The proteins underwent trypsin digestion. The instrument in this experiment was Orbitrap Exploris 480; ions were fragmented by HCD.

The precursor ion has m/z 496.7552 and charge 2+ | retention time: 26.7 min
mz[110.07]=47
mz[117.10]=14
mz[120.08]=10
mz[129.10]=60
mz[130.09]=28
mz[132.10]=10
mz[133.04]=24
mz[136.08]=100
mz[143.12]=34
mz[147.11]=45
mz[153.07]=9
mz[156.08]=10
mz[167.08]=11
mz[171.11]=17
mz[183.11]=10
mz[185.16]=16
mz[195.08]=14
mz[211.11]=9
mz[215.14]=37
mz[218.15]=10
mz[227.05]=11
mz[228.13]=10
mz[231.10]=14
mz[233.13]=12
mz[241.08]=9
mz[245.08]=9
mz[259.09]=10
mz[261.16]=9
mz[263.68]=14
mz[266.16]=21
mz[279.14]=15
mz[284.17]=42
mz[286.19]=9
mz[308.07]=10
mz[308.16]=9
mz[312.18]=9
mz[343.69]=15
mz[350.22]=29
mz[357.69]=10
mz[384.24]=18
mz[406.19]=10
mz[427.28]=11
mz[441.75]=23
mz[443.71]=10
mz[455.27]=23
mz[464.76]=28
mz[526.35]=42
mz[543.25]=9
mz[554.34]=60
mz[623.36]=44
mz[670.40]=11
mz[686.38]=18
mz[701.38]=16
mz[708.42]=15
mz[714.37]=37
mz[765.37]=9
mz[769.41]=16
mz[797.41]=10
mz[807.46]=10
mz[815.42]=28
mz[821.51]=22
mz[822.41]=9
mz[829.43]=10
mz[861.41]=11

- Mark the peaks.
  132.10 → y1
133.04 → C(cam) immonium
211.11 → b2-NH3
215.14 → y2-CH4SO
228.13 → b2
279.14 → y2
357.69 → b6++
384.24 → b3
427.28 → a4
455.27 → b4
464.76 → precursor-CH4SO++
526.35 → a5
554.34 → b5
686.38 → a6
701.38 → y6-CH4SO
714.37 → b6
765.37 → y6
797.41 → b7-CH4SO
829.43 → y7-CH4SO
861.41 → b7

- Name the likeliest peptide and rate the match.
  VQRAVC[+57.0215]M[+15.9949]L
Match confidence: 99%
Alternative assignments: none found

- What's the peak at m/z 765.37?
  The identity of the m/z 765.37 peak is y6: the last 6 residues (RAVCML), charge 1+.

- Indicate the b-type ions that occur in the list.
  b2, b3, b4, b5, b6 and b7.